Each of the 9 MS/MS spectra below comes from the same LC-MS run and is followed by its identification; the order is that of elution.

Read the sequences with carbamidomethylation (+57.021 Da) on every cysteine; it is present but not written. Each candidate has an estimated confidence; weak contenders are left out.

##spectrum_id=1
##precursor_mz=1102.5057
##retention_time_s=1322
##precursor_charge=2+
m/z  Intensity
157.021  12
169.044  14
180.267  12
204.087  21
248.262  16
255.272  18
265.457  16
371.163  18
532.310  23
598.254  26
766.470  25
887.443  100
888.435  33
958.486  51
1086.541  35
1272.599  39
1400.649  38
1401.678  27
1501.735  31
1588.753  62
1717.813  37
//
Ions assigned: 532.310 y5; 887.443 y8; 958.486 y9; 1086.541 y11; 1272.599 y13; 1400.649 y15; 1501.735 y16; 1588.753 y17; 1717.813 y18; 598.254 b7-H2O
Likeliest peptide: AGEASAESTGAADGAAPEEGEAKK (0.90)
Cleavages seen: 9 of 23
Organism: Mus musculus

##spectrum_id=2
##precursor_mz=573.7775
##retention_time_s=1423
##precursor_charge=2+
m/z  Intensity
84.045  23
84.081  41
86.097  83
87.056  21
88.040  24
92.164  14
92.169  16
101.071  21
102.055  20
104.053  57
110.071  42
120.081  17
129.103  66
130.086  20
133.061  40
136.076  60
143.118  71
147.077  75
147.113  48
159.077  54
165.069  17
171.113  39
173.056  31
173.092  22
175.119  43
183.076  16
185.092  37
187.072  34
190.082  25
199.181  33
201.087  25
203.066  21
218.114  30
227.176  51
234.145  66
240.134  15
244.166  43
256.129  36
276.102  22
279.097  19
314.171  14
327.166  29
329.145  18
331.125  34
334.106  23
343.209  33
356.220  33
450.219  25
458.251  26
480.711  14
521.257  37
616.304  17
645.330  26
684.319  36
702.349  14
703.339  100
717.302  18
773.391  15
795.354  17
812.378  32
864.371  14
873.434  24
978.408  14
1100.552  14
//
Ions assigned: 175.119 y1; 343.209 y3; 616.304 y6; 703.339 y7; 873.434 y9; 203.066 b2; 331.125 b4; 521.257 y11-H2O++; 86.097 immonium L/I; 88.040 immonium D
Likeliest peptide: SDAGISSADAPR (0.99)
Cleavages seen: 7 of 11
Organism: Mus musculus

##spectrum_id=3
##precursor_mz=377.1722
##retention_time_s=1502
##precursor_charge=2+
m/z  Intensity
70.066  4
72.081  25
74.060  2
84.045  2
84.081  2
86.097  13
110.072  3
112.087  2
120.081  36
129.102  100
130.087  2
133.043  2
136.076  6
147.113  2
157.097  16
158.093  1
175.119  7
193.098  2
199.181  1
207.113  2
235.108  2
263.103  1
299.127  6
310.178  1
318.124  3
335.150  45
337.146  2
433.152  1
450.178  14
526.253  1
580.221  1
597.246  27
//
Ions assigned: 175.119 y1; 450.178 b5; 158.093 y1-NH3; 74.060 immonium T; 84.045 immonium E-H2O; 112.087 immonium R-NH3
Likeliest peptide: STSSSER (0.90)
Cleavages seen: 2 of 6

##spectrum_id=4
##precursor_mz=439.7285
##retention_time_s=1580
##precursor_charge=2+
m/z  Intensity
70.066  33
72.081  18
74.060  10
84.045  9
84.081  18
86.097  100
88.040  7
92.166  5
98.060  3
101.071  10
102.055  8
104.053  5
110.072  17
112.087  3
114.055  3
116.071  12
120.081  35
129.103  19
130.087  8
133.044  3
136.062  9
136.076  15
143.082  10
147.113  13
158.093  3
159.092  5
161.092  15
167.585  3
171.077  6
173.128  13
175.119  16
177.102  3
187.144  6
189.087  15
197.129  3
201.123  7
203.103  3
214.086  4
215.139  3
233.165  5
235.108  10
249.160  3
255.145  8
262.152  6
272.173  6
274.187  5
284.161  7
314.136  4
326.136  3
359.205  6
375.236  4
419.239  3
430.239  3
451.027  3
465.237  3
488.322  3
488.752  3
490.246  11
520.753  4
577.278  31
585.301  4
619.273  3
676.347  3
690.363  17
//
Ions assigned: 175.119 y1; 272.173 y2; 359.205 y3; 490.246 y4; 577.278 y5; 690.363 y6; 189.087 b2; 158.093 y1-NH3; 255.145 y2-NH3; 171.077 b2-H2O; 284.161 b3-H2O; 161.092 a2; 173.128 int LS-CO; 187.144 int TL-CO; 197.129 int TL-H2O; 201.123 int LS; 215.139 int TL; 70.066 immonium P; 74.060 immonium T; 86.097 immonium L/I; 104.053 immonium M; 112.087 immonium R-NH3
Likeliest peptide: STLSMSPR (0.99)
Cleavages seen: 6 of 7
Organism: Mus musculus

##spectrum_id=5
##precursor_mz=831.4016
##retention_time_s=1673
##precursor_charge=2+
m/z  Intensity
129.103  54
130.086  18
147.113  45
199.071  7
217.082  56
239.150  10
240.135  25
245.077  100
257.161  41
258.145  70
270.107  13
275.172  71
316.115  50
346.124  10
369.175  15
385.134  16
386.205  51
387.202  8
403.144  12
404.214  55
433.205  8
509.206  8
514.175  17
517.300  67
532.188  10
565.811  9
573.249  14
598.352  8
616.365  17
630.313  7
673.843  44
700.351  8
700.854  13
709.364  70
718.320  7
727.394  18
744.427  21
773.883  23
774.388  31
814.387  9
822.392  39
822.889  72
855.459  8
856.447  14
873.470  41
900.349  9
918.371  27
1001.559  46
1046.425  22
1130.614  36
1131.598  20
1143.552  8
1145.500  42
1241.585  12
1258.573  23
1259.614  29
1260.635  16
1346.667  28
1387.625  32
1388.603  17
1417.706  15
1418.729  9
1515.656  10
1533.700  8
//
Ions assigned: 147.113 y1; 275.172 y2; 404.214 y3; 517.300 y4; 616.365 y5; 744.427 y6; 873.470 y7; 1001.559 y8; 1130.614 y9; 565.811 y9++; 1346.667 y11; 673.843 y11++; 1417.706 y12; 709.364 y12++; 773.883 y13++; 245.077 b2; 316.115 b3; 403.144 b4; 532.188 b5; 918.371 b8; 1046.425 b9; 1145.500 b10; 573.249 b10++; 1258.573 b11; 1387.625 b12; 129.103 y1-H2O; 130.086 y1-NH3; 257.161 y2-H2O; 258.145 y2-NH3; 386.205 y3-H2O; 598.352 y5-H2O; 727.394 y6-NH3; 855.459 y7-H2O; 856.447 y7-NH3; 700.351 y12-H2O++; 700.854 y12-NH3++; 385.134 b4-H2O; 514.175 b5-H2O; 900.349 b8-H2O; 217.082 a2; 822.392 precursor-H2O++; 822.889 precursor-NH3++; 346.124 int SEE; 774.388 y13++ isotope
Likeliest peptide: DEASEEKEQVLEQK (0.99)
Cleavages seen: 13 of 13
Organism: Mus musculus

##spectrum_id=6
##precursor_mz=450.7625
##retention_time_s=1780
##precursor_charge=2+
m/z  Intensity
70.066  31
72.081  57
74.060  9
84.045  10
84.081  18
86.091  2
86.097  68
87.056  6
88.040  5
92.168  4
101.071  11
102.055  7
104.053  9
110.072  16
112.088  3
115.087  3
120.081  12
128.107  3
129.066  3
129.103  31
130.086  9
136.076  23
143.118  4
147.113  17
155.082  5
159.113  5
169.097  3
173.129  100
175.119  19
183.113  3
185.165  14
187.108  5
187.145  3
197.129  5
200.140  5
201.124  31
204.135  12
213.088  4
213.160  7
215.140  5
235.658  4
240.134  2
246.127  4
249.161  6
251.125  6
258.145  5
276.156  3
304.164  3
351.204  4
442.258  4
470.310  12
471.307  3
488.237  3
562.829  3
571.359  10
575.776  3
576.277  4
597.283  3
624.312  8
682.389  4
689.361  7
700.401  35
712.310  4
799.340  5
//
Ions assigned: 175.119 y1; 470.310 y4; 235.658 y4++; 571.359 y5; 700.401 y6; 201.124 b2; 682.389 y6-H2O; 183.113 b2-H2O; 74.060 a1; 173.129 a2; 197.129 int PV; 70.066 immonium P; 72.081 immonium V; 84.045 immonium E-H2O; 102.055 immonium E; 112.088 immonium R-NH3
Likeliest peptide: TVETPVVR (0.99)
Cleavages seen: 4 of 7
Organism: Mus musculus

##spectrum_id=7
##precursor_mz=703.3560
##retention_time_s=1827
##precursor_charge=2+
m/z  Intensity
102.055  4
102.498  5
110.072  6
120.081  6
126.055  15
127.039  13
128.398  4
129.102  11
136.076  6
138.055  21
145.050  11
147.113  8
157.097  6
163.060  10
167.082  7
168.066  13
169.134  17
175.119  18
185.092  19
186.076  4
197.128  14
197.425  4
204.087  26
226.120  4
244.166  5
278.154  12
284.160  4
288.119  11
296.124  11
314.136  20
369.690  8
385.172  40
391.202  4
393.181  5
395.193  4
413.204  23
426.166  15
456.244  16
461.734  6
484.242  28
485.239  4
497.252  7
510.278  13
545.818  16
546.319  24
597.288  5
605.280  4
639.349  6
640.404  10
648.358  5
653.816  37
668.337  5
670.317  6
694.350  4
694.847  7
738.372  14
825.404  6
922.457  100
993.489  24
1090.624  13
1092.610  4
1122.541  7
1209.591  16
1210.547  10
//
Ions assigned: 175.119 y1; 510.278 y4; 738.372 y6; 369.690 y6++; 825.404 y7; 922.457 y8; 461.734 y8++; 497.252 y9++; 1122.541 y10; 653.816 y12++; 197.128 b2; 284.160 b3; 413.204 b4; 484.242 b5; 395.193 b4-H2O; 169.134 a2; 456.244 a5; 694.350 precursor-H2O++; 157.097 int PS-CO; 167.082 int PS-H2O; 185.092 int PS; 288.119 int SEA; 296.124 int PSE-H2O; 314.136 int PSE; 385.172 int PSEA; 102.055 immonium E; 110.072 immonium H; 694.847 precursor-H2O++ isotope
Likeliest peptide: VPSEAPSPMPTHR (0.99)
Cleavages seen: 9 of 12
Organism: Mus musculus

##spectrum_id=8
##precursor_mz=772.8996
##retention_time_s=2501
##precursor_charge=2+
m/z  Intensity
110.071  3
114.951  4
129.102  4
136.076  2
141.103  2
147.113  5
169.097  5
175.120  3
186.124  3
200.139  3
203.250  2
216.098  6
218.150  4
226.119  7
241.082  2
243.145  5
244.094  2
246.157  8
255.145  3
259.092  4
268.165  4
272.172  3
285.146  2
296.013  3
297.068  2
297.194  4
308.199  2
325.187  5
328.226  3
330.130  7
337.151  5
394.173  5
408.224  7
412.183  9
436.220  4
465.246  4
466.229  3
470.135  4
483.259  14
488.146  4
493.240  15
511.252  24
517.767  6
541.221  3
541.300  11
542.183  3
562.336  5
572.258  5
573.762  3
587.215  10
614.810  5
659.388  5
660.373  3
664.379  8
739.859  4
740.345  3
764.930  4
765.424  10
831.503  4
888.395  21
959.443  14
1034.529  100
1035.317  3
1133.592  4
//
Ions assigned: 175.120 y1; 272.172 y2; 664.379 y6; 765.424 y7; 1034.529 y10; 517.767 y10++; 1133.592 y11; 244.094 b3; 412.183 b5; 511.252 b6; 255.145 y2-NH3; 394.173 b5-H2O; 493.240 b6-H2O; 216.098 a3; 483.259 a6; 141.103 int PA-CO; 169.097 int PA; 226.119 int GPA; 268.165 int PAV; 325.187 int GPAV
Likeliest peptide: GEGPAVPGDTPPPTPR (0.90)
Cleavages seen: 7 of 15
Organism: Mus musculus

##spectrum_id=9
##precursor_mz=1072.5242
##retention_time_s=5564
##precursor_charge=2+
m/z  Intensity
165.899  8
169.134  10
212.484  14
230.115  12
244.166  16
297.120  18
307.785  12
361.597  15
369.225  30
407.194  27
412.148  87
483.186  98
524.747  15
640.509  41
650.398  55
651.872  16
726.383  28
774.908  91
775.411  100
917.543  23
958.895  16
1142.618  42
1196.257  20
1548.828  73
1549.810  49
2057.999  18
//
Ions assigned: 244.166 y2; 1142.618 y10; 726.383 y13++; 1548.828 y14; 774.908 y14++; 297.120 b3; 412.148 b4; 483.186 b5; 407.194 int PPPD; 775.411 y14++ isotope
Likeliest peptide: [Gln->pyro-Glu]-QGQDAIPPPDPGEQIFNLPK (0.90)
Cleavages seen: 7 of 19
Organism: Mus musculus

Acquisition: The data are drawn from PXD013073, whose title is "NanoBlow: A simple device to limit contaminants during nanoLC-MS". The sample was sourced from Mus musculus. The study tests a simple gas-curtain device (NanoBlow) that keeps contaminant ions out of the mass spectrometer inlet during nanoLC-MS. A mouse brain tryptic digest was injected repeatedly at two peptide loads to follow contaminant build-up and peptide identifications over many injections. Sample conditions: material: brain tryptic digest; dose: 100 ng peptide injected. Proteins were subjected to digestion with trypsin. Spectra were recorded on Q Exactive using HCD fragmentation.